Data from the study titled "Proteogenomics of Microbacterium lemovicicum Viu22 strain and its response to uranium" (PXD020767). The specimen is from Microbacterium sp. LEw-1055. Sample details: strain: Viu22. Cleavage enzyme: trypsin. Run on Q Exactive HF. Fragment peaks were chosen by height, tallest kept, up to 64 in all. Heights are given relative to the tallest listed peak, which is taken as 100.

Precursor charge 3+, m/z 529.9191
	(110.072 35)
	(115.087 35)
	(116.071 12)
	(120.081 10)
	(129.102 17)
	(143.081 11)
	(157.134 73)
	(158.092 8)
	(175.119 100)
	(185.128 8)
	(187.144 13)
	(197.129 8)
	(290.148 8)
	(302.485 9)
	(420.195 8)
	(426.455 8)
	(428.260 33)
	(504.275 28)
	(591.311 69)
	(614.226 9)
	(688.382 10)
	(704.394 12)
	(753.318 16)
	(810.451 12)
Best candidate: AAGHTAEDMLSTLDR (0.99)
Molecular formula: C64H106N20O25S
Share of listed intensity explained: 60%
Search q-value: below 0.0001
Fragment ions: 175.119: y1; 591.311: y5; 110.072: immonium H; 115.087: a2; 504.275: y4; 753.318: b8; 704.394: y6; 143.081: b2; 290.148: y2; 420.195: b5-H2O; 158.092: y1-NH3